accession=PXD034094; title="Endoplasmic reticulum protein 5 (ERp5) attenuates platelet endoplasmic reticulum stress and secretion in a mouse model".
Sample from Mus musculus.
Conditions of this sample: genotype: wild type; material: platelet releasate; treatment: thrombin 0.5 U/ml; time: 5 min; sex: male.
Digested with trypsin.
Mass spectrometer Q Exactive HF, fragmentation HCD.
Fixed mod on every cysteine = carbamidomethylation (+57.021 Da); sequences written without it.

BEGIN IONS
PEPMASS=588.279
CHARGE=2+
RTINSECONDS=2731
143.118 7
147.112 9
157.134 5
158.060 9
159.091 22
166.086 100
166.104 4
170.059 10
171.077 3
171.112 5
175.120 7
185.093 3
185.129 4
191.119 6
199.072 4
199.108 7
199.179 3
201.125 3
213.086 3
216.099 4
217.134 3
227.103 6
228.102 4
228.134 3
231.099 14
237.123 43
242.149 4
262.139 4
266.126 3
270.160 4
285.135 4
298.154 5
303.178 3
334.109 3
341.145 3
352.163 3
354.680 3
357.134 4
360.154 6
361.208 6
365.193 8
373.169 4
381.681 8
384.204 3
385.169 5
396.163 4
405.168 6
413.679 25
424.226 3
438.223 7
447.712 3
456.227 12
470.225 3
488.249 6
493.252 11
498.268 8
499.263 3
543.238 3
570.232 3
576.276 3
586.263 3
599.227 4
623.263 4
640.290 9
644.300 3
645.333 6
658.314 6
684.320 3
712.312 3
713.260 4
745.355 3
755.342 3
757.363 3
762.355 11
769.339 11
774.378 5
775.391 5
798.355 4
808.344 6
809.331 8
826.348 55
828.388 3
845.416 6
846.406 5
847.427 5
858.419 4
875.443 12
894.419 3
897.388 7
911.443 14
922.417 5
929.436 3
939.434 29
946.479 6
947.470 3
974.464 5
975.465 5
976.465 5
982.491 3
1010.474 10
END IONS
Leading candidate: LNHQM[Oxidation]EGLAF
Conf.: 99%
Modifications: oxidation on M5; Molecular formula: C51H78N14O16S; Theoretical neutral mass: 1174.5441 Da; Matched intensity: 53%; Cleavages seen: 8 of 9; Species: Mus musculus; Measured neutral mass: 1174.543 Da; Cleavage: one end was not made by the enzyme; Residues the ladder does not order: L1-N2
What each peak is: 166.086 -> y1, 237.123 -> y2, 228.134 -> b2, 365.193 -> b3, 493.252 -> b4, 640.290 -> b5, 385.169 -> b6++, 826.348 -> b7, 413.679 -> b7++, 939.434 -> b8, 470.225 -> b8++, 1010.474 -> b9, 623.263 -> b5-NH3, 762.355 -> b7-CH4SO, 808.344 -> b7-H2O, 809.331 -> b7-NH3, 405.168 -> b7-NH3++, 875.443 -> b8-CH4SO, 922.417 -> b8-NH3, 946.479 -> b9-CH4SO, 798.355 -> a7, 911.443 -> a8, 143.118 -> int(GL-CO), 157.134 -> int(LA-CO), 171.112 -> int(GL), 185.129 -> int(LA), 242.149 -> int(GLA), 266.126 -> int(HQ), 334.109 -> int(M[Oxidation]EG)